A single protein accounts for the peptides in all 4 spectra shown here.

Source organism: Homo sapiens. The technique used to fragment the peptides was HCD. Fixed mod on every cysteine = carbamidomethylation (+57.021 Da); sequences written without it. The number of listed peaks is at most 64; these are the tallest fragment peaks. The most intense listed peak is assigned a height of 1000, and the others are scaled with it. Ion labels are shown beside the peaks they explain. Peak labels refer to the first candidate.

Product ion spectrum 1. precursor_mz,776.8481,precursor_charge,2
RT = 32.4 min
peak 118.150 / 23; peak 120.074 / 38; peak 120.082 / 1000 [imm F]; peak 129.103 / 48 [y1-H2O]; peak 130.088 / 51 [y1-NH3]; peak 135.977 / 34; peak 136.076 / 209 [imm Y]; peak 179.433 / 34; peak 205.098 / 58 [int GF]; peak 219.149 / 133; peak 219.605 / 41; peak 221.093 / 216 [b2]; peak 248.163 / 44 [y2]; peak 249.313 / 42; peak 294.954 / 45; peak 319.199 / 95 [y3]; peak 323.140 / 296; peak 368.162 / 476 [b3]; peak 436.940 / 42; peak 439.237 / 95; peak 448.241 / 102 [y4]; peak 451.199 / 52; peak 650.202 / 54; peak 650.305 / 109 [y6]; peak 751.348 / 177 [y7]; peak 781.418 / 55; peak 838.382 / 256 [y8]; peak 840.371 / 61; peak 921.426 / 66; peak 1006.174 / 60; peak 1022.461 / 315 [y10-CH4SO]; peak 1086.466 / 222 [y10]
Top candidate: YGFVTM[+15.9949]STSDEATK
Estimated confidence: near certain, 99%

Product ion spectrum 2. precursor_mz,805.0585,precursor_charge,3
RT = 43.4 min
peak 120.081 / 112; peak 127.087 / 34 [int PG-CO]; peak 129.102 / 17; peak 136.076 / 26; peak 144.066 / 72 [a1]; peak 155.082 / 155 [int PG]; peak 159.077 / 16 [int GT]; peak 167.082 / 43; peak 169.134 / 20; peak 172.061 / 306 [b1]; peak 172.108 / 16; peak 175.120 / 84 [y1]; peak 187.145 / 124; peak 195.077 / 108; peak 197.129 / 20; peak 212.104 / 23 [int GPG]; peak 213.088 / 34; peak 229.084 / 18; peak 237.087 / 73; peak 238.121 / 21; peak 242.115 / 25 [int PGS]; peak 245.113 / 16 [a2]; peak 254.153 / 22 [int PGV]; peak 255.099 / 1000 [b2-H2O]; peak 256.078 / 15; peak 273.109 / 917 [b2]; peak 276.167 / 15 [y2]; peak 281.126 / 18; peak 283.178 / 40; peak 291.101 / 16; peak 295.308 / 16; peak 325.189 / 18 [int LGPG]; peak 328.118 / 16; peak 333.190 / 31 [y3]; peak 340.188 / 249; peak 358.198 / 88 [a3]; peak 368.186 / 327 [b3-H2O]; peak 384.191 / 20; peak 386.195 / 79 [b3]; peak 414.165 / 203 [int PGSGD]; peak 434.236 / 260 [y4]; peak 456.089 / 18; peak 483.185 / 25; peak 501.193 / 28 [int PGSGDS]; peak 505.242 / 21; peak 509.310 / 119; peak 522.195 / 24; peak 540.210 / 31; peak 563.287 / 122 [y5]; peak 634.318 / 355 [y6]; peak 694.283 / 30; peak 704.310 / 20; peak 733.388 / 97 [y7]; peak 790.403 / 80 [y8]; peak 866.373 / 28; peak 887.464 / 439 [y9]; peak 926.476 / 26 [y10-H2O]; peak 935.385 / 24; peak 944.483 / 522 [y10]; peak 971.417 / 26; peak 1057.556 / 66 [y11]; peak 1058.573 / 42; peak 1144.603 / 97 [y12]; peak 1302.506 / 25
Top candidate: [+42.0106]-ETLPGSGDSGPGTASLGPGVAETGTR
Estimated confidence: near certain, 99%

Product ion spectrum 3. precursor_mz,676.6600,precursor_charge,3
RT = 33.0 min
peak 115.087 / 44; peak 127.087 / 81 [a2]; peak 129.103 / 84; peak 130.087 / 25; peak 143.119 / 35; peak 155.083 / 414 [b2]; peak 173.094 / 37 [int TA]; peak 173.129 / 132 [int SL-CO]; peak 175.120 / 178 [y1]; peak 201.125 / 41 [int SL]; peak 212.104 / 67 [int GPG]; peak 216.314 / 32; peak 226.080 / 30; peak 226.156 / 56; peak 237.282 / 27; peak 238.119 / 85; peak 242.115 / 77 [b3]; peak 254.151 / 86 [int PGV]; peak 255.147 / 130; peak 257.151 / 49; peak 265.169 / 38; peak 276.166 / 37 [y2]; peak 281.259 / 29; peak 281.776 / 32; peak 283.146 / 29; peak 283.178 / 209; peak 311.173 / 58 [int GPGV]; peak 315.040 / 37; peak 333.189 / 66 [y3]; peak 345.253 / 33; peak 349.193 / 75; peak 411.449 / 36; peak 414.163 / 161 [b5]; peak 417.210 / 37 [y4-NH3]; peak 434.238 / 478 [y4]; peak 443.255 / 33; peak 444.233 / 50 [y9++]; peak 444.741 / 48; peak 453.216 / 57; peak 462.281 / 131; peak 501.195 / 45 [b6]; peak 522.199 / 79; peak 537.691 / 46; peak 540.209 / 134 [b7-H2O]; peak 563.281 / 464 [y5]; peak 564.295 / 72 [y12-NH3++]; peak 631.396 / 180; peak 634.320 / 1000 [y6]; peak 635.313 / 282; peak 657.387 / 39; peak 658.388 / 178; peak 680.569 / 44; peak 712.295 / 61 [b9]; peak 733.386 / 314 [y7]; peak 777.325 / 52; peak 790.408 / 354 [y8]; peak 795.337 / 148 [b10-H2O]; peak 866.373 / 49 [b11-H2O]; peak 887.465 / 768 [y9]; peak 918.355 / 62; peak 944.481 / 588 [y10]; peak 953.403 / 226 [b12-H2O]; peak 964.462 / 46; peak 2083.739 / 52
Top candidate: PGSGDSGPGTASLGPGVAETGTR
Estimated confidence: near certain, 99%

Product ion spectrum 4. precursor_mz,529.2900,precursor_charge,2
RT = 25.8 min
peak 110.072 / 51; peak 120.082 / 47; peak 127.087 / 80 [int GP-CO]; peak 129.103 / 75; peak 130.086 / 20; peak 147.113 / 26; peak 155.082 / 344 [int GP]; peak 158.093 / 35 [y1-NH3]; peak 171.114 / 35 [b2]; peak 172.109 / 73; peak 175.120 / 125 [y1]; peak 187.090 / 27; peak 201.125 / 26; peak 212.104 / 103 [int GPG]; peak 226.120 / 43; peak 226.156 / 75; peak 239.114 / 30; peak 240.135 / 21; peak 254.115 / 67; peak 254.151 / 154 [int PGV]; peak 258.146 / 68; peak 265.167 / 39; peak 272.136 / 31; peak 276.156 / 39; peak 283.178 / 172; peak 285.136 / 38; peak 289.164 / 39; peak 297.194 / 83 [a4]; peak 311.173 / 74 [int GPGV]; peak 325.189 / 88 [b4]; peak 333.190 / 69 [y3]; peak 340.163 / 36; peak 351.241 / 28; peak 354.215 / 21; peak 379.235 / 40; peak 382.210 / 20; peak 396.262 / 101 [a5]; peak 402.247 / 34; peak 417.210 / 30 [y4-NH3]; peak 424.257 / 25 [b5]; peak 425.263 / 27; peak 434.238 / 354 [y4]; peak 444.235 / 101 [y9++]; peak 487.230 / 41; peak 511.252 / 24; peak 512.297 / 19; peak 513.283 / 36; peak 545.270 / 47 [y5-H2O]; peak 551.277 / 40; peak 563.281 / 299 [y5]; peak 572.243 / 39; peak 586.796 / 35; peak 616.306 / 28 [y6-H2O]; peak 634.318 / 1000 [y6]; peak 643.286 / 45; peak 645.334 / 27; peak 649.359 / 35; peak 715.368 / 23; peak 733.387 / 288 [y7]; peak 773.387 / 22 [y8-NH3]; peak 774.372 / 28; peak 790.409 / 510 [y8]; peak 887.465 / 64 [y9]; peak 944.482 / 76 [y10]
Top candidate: LGPGVAETGTR
Estimated confidence: near certain, 99%

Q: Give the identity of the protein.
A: Scaffold attachment factor B2 (SAFB2, Q14151).

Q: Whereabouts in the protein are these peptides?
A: ETLPGSGDSGPGTASLGPGVAETGTR (3-28), PGSGDSGPGTASLGPGVAETGTR (6-28), LGPGVAETGTR (18-28), YGFVTMSTSDEATK (450-463).

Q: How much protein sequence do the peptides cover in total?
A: Covered: 40 of 953 residues = 4%.